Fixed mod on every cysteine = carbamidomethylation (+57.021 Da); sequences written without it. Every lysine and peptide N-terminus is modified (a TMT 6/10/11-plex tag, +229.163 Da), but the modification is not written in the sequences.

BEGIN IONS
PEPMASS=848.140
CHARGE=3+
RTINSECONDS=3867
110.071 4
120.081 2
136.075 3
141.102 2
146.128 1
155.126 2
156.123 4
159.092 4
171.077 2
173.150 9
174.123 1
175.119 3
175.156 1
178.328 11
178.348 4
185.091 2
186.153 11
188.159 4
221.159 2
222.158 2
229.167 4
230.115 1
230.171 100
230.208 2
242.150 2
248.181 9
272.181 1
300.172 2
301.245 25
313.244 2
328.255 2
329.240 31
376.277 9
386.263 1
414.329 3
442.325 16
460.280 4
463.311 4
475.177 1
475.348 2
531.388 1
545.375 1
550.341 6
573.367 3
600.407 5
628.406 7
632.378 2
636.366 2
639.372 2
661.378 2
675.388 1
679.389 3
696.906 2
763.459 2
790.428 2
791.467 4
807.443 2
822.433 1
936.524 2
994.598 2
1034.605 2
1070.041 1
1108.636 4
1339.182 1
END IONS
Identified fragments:
  376.277 y1 +K
  463.311 y2 +S
  550.341 y3 +S
  679.389 y4 +E
  807.443 y5 +Q
  329.240 b1 +V
  442.325 b2 +L
  628.406 b3 +W
  791.467 b4 +Y
  632.378 b6++ +KD
  696.906 b7++ +E
  661.378 y4-H2O
  790.428 y5-NH3
  301.245 a1
  414.329 a2
  600.407 a3
  822.433 internal WYKD
  136.075 Imm-Y
  159.092 Imm-W
  230.171 whole tag
Best hit: VLWYKDETEIQESSK
Confidence: near certain, 99%
Formula: C107[13C]12H187N22[15N]3O35 | Monoisotopic mass: 2541.3935 Da | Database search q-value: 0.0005 | Organism: Homo sapiens | Precursor neutral mass: 2541.398 Da | Residues whose order the peaks leave open: K5-D6, T8-I10

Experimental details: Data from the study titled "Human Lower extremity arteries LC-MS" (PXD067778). The sample was taken from Homo sapiens. The study screens proteins in lower extremity arteries from patients with type 2 diabetes and from non-diabetic controls to find therapeutic targets for diabetic vascular complications. Three diabetic and three control artery samples, obtained at amputation, were labelled with a 6-plex TMT and measured together in repeated injections. Conditions of this sample: material: lower extremity artery. Proteolytic enzyme: trypsin. Acquisition: HCD on TripleTOF 5600.